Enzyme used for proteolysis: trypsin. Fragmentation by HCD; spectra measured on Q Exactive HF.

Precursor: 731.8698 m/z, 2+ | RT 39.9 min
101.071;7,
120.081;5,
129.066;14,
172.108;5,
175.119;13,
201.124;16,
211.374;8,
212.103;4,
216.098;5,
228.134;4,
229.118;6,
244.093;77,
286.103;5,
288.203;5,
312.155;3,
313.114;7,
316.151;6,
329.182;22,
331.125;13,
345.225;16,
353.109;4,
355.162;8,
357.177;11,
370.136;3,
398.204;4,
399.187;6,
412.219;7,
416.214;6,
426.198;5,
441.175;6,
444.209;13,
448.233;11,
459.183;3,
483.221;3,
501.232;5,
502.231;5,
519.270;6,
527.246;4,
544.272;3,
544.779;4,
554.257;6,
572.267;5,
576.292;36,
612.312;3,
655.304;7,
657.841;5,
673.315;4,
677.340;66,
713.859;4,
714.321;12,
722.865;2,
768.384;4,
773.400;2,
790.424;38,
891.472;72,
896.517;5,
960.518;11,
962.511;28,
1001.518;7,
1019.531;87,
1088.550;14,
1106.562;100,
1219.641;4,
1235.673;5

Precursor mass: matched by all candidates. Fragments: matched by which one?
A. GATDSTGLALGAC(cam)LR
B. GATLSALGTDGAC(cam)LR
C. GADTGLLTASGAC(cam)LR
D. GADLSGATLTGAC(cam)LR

D

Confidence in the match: 0.99
Fragment assignments: 1106.562 y11, 1019.531 y10, 244.093 b3, 891.472 y8, 677.340 y6, 790.424 y7, 576.292 y5, 962.511 y9, 329.182 a4, 201.124 internal-LS, 129.066 b2, 1088.550 y11-H2O, 444.209 b5, 175.119 y1, 357.177 b4, 448.233 y3, 1001.518 y10-H2O, 655.304 b8-H2O, 101.071 a2, 519.270 y4, 416.214 a5, 316.151 internal-DLS, 229.118 internal-DL, 554.257 b7-H2O, 426.198 b5-H2O, 288.203 y2, 572.267 b7, 501.232 b6, 216.098 a3, 1219.641 y12, 544.779 y11-H2O++, 673.315 b8, 768.384 b9-H2O, 544.272 a7, 483.221 b6-H2O, 722.865 prec-H2O++, 773.400 y7-NH3